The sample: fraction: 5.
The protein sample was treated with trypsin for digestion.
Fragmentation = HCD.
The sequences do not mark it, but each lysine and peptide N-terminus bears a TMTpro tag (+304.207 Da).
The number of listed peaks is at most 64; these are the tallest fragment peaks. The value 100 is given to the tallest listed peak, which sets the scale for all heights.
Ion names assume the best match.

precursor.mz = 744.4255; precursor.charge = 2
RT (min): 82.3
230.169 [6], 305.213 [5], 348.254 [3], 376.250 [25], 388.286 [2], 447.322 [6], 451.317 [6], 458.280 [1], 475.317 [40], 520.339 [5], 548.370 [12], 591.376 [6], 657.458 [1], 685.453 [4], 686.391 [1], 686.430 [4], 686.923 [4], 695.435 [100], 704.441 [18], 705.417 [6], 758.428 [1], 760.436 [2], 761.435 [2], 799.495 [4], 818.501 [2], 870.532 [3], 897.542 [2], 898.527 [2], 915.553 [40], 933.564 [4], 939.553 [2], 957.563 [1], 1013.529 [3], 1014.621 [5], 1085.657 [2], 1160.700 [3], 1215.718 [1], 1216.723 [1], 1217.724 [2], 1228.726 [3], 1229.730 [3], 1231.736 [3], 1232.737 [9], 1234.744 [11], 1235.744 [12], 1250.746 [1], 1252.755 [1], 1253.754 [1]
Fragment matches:
ion	m/z
y1 +K	451.317
y6	1013.529
b1 +A	376.250
b2 +V	475.317
b4 +PL	685.453
b5 +N	799.495
b6 +A	870.532
y2-H3PO4	520.339
y3-H3PO4	591.376
y4-H3PO4	705.417
y5-H3PO4	818.501
y6-H3PO4	915.553
y6-H3PO4^2+	458.280
y7-H3PO4	1014.621
b7-H3PO4	939.553
a1	348.254
a2	447.322
a4	657.458
parent-H3PO4^2+	695.435
cleaved tag	305.213
Best hit: AVPLNAS(+79.97)K
Confidence: confident
Monoisotopic mass: 1486.8406 Da | Backbone bonds with an ion: 6 of 7 | Order taken from the database: P3-L4